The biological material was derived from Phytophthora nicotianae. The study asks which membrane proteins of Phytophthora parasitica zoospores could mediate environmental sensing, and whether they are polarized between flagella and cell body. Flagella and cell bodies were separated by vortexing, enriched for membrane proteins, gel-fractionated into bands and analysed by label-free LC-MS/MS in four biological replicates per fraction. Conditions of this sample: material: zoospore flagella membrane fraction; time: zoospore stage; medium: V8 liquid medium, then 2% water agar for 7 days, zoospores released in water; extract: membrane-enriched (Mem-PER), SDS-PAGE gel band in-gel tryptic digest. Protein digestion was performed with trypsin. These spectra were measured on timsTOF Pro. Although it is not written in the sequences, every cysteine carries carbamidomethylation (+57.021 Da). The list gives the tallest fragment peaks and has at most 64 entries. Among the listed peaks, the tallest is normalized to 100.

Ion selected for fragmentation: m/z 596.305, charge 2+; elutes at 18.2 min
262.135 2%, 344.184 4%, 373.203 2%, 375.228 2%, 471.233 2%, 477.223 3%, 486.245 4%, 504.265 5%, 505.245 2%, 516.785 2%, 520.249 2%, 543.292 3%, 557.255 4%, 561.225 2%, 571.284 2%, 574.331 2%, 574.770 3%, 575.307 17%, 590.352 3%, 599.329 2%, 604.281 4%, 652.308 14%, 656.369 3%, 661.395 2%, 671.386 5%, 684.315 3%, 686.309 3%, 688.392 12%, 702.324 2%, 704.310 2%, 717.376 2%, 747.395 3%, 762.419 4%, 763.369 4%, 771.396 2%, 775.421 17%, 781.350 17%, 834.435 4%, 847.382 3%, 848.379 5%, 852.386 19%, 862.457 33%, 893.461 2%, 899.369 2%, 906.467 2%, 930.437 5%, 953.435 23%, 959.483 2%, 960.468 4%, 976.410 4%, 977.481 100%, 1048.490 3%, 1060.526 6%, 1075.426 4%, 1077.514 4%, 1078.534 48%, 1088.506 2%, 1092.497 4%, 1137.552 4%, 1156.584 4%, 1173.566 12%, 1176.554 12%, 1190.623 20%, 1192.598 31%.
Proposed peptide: ITDSSIAEIDK, probability 0.90
PTMs: none; Calculated mass: 1190.6030 Da; Protein match: Ribosome-recycling factor (AM587_10003503, W2NLV5); Residues: 237-247; Species: Phytophthora nicotianae; Neutral mass: 1190.595 Da; Order not shown by the fragments: D10-K11
Peak labels: 262.135 y2, 375.228 y3, 504.265 y4, 575.307 y5, 688.392 y6, 775.421 y7, 862.457 y8, 959.483 y9-H2O, 960.468 y9-NH3, 977.481 y9, 1060.526 y10-H2O, 1078.534 y10